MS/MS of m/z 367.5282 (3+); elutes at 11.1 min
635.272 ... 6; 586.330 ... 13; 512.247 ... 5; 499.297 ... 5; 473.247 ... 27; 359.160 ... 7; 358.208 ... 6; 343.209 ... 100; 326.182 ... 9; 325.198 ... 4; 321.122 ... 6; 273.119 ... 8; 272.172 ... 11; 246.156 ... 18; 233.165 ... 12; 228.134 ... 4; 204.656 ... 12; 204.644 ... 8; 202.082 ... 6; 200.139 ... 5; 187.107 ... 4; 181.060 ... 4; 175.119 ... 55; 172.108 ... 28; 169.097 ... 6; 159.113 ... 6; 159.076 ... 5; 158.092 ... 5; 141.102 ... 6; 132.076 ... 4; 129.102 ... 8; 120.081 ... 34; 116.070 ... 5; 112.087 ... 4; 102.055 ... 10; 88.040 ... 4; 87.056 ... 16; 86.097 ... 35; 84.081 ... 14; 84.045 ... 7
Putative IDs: {"ASNLESGVPAR": "99%"}
Molecular formula: C45H77N15O17
Theoretical neutral mass: 1099.5622 Da
Precursor mass error: +0.5 ppm
Explained intensity: 66%
Observed mass: 1099.563 Da
Order not shown by the fragments: A1-S2, L4-E5, G7-V8
Ions assigned:
mz,ion
84.045,Imm-E-H2O
86.097,Imm-L/I
87.056,Imm-N
102.055,Imm-E
112.087,Imm-R-NH3
141.102,internal-PA-CO
158.092,y1-NH3
159.076,b2
169.097,internal-PA
172.108,y3++
175.119,y1
200.139,internal-NL-CO
202.082,internal-SN
228.134,internal-NL
246.156,y2
273.119,b3
325.198,y3-H2O
326.182,y3-NH3
343.209,y3
499.297,y5
586.330,y6

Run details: The biological source of the sample is Mus musculus. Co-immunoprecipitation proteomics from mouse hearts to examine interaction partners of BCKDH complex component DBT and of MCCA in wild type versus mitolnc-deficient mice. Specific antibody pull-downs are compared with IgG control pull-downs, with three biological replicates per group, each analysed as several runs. Sample conditions: genotype: wild type; treatment: IgG control pull-down. The proteins had been digested by trypsin. The mass spectrometer used was Q Exactive, with HCD as the fragmentation method.